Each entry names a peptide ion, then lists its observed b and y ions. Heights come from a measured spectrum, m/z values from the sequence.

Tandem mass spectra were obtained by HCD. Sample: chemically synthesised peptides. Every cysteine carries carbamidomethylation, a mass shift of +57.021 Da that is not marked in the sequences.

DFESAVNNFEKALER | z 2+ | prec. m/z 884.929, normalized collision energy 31
175.119 / 180 "y1"
263.103 / 490 "b2"
304.162 / 100 "y2"
392.145 / 320 "b3"
417.246 / 160 "y3"
479.177 / 160 "b4"
488.283 / 280 "y4"
503.769 / 30 "y8^2+"
550.214 / 200 "b5"
560.791 / 140 "y9^2+"
610.325 / 210 "y10^2+"
616.378 / 220 "y5"
645.844 / 170 "y11^2+"
649.283 / 110 "b6"
689.360 / 390 "y12^2+"
745.420 / 230 "y6"
753.881 / 230 "y13^2+"
827.415 / 170 "y14^2+"
877.369 / 30 "b8"
892.489 / 250 "y7"
1006.532 / 340 "y8"
1024.437 / 30 "b9"
1120.575 / 1000 "y9"
1219.643 / 510 "y10"
1290.680 / 190 "y11"
1352.612 / 20 "b12"
1377.712 / 260 "y12"
1506.755 / 60 "y13"

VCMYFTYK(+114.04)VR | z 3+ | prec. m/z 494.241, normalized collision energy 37
175.119 / 880 "y1"
260.106 / 840 "b2"
274.187 / 590 "y2"
391.147 / 430 "b3"
516.325 / 1000 "y3"
554.210 / 80 "b4"
679.389 / 990 "y4"
780.436 / 830 "y5"
927.505 / 530 "y6"
1090.568 / 330 "y7"

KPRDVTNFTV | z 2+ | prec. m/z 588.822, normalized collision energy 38
118.086 / 150 "y1"
219.134 / 460 "y2"
226.155 / 20 "b2"
349.203 / 70 "b6^2+"
366.202 / 20 "y3"
382.256 / 40 "b3"
406.225 / 250 "b7^2+"
479.759 / 130 "b8^2+"
497.283 / 110 "b4"
596.352 / 80 "b5"
697.399 / 130 "b6"
811.442 / 1000 "b7"
951.489 / 20 "y8"
958.510 / 280 "b8"
1048.542 / 120 "y9"
1059.558 / 20 "b9"

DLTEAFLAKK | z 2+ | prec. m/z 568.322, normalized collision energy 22
147.113 / 450 "y1"
229.118 / 420 "b2"
275.208 / 130 "y2"
330.166 / 220 "b3"
346.245 / 120 "y3"
454.266 / 1000 "y8^2+"
459.209 / 90 "b4"
459.329 / 80 "y4"
495.269 / 50 "b9^2+"
510.808 / 560 "y9^2+"
530.246 / 60 "b5"
606.397 / 260 "y5"
677.314 / 100 "b6"
677.434 / 440 "y6"
790.398 / 90 "b7"
806.477 / 350 "y7"
861.435 / 130 "b8"
907.525 / 750 "y8"
989.530 / 90 "b9"

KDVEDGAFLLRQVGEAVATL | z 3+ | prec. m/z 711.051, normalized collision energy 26
132.102 / 120 "y1"
233.150 / 490 "y2"
244.129 / 10 "b2"
304.187 / 100 "y3"
343.198 / 20 "b3"
403.255 / 20 "y4"
472.240 / 20 "b4"
488.243 / 20 "b9^2+"
544.785 / 10 "b10^2+"
587.267 / 60 "b5"
686.865 / 30 "b12^2+"
715.326 / 20 "b7"
736.399 / 140 "b13^2+"
764.910 / 40 "b14^2+"
829.431 / 400 "b15^2+"
862.394 / 10 "b8"
864.949 / 1000 "b16^2+"
887.483 / 20 "y9"
914.484 / 870 "b17^2+"
944.512 / 20 "y18^2+"
950.002 / 860 "b18^2+"
975.478 / 20 "b9"
1000.526 / 130 "b19^2+"

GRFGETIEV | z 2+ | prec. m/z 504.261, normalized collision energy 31
118.086 / 370 "y1"
214.130 / 40 "b2"
247.129 / 90 "y2"
324.659 / 70 "b6^2+"
381.201 / 10 "b7^2+"
418.220 / 20 "b4"
547.262 / 240 "b5"
647.325 / 20 "y6"
648.310 / 1000 "b6"
761.394 / 760 "b7"
890.437 / 620 "b8"

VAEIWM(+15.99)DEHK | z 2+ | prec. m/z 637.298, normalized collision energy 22
147.113 / 90 "y1"
171.113 / 420 "b2"
284.172 / 100 "y2"
300.155 / 720 "b3"
413.239 / 210 "b4"
431.182 / 50 "y6^2+"
487.724 / 180 "y7^2+"
528.241 / 100 "y4"
552.245 / 900 "y8^2+"
587.763 / 620 "y9^2+"
599.319 / 70 "b5"
675.277 / 260 "y5"
746.354 / 30 "b6"
861.356 / 1000 "y6"
974.440 / 390 "y7"
990.424 / 40 "b8"
1103.483 / 300 "y8"
1127.483 / 90 "b9"
1174.520 / 60 "y9"

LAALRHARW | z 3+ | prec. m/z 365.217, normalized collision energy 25
185.128 / 40 "b2"
419.743 / 30 "y6^2+"
455.262 / 520 "y7^2+"
490.780 / 1000 "y8^2+"
569.294 / 20 "y4"

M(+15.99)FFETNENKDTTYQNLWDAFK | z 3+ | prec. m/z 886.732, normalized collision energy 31
147.113 / 432 "y1"
294.181 / 545 "y2"
295.111 / 932 "b2"
365.218 / 591 "y3"
442.180 / 1000 "b3"
480.245 / 750 "y4"
571.222 / 136 "b4"
666.325 / 841 "y5"
687.288 / 45 "b11^2+"
779.409 / 386 "y6"
872.420 / 136 "y14^2+"
893.452 / 682 "y7"
915.355 / 45 "b7"
993.963 / 159 "y16^2+"
1021.510 / 432 "y8"
1044.487 / 364 "y17^2+"
1109.008 / 273 "y18^2+"
1182.543 / 386 "y19^2+"
1184.573 / 455 "y9"
1256.077 / 45 "y20^2+"
1256.542 / 114 "b20^2+"
1285.621 / 273 "y10"
1386.669 / 295 "y11"
1501.696 / 386 "y12"
1629.791 / 45 "y13"

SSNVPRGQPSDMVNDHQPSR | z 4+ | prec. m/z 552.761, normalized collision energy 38
175.071 / 270 "b2"
175.119 / 240 "y1"
244.135 / 20 "y4^2+"
262.151 / 30 "y2"
289.114 / 140 "b3"
312.664 / 210 "y5^2+"
359.204 / 1000 "y3"
370.178 / 130 "y6^2+"
388.183 / 70 "b4"
427.199 / 180 "y7^2+"
476.733 / 110 "y8^2+"
487.262 / 380 "y4"
542.254 / 130 "y9^2+"
599.767 / 50 "y10^2+"
607.620 / 280 "y16^3+"
624.321 / 720 "y5"
640.643 / 70 "y17^3+"
643.283 / 70 "y11^2+"
678.641 / 20 "b19^3+"
691.810 / 80 "y12^2+"
739.348 / 470 "y6"
826.417 / 90 "b8"
853.391 / 700 "y7"
910.926 / 130 "y16^2+"
952.460 / 300 "y8"
1083.500 / 120 "y9"
1198.527 / 140 "y10"
1285.559 / 20 "y11"

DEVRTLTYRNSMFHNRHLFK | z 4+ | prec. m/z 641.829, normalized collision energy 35
147.113 / 1000 "y1"
204.136 / 44 "y3^2+"
234.147 / 44 "y5^3+"
245.077 / 412 "b2"
294.181 / 382 "y2"
344.145 / 59 "b3"
407.265 / 59 "y3"
476.267 / 74 "y7^2+"
500.246 / 29 "b4"
549.801 / 44 "y8^2+"
567.799 / 74 "b9^2+"
584.283 / 44 "b14^3+"
601.294 / 74 "b5"
622.297 / 59 "b15^3+"
668.336 / 118 "b11^2+"
674.331 / 427 "b16^3+"
715.859 / 59 "y11^2+"
720.017 / 588 "b17^3+"
733.856 / 74 "b12^2+"
757.711 / 323 "b18^3+"
806.734 / 353 "b19^3+"
807.391 / 441 "b13^2+"
814.468 / 132 "y6"
815.426 / 103 "b7"
875.920 / 74 "b14^2+"
932.942 / 74 "b15^2+"

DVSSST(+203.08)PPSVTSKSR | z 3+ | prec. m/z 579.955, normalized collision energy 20
215.103 / 270 "b2"
302.135 / 70 "b3"
389.167 / 30 "b4"
476.199 / 10 "b5"
479.769 / 10 "y9^2+"
631.833 / 130 "y10^2+"
675.349 / 210 "y11^2+"
718.865 / 200 "y12^2+"
762.381 / 1000 "y13^2+"

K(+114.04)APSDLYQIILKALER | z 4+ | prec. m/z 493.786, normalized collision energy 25
175.119 / 30 "y1"
304.162 / 20 "y2"
307.151 / 30 "b5^2+"
308.692 / 40 "y5^2+"
314.182 / 210 "b2"
363.693 / 20 "b6^2+"
365.235 / 50 "y6^2+"
416.255 / 160 "y10^3+"
417.246 / 30 "y3"
421.777 / 170 "y7^2+"
453.950 / 60 "y11^3+"
478.319 / 380 "y8^2+"
488.283 / 90 "y4"
498.267 / 30 "b4"
509.254 / 20 "b8^2+"
542.348 / 680 "y9^2+"
553.654 / 290 "y14^3+"
613.294 / 540 "b5"
616.378 / 100 "y5"
623.880 / 1000 "y10^2+"
680.422 / 200 "y11^2+"
726.378 / 520 "b6"
729.462 / 120 "y6"
737.935 / 140 "y12^2+"
781.451 / 150 "y13^2+"
842.546 / 100 "y7"
889.441 / 40 "b7"
955.630 / 50 "y8"